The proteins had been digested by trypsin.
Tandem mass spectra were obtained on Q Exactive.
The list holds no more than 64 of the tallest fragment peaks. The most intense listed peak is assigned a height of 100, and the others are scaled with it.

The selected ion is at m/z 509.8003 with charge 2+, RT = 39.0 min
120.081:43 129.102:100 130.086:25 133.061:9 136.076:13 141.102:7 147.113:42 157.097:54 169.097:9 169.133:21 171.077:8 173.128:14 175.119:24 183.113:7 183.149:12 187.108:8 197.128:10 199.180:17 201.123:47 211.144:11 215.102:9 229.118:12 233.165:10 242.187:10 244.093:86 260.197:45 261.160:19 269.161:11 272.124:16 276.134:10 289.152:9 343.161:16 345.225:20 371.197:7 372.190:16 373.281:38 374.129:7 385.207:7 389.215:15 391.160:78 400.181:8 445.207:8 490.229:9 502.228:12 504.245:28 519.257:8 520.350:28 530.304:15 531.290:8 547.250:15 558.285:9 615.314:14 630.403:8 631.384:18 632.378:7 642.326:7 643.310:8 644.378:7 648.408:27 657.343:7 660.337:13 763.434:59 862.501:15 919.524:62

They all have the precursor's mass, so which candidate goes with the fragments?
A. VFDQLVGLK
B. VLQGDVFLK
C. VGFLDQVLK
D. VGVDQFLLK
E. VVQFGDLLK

Option D: VGVDQFLLK. b and y ions that find a matching peak: 4 for A, 3 for B, 6 for C, 10 for D and 5 for E.

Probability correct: 0.99
Annotated peaks: imm F 120.081 | a2 129.102 | y1-17 130.086 | y1 147.113 | b2 157.097 | internal-VD-28 187.108 | internal-VD 215.102 | internal-FL-28 233.165 | y2-18 242.187 | internal-DQ 244.093 | y2 260.197 | internal-FL 261.160 | internal-GVD 272.124 | internal-QF 276.134 | internal-VDQ 343.161 | b4 371.197 | y3 373.281 | internal-QFL 389.215 | internal-DQF 391.160 | internal-GVDQ 400.181 | internal-VDQF 490.229 | internal-DQFL 504.245 | y4 520.350 | y5-17 631.384 | y5 648.408 | y6 763.434 | y7 862.501 | y8 919.524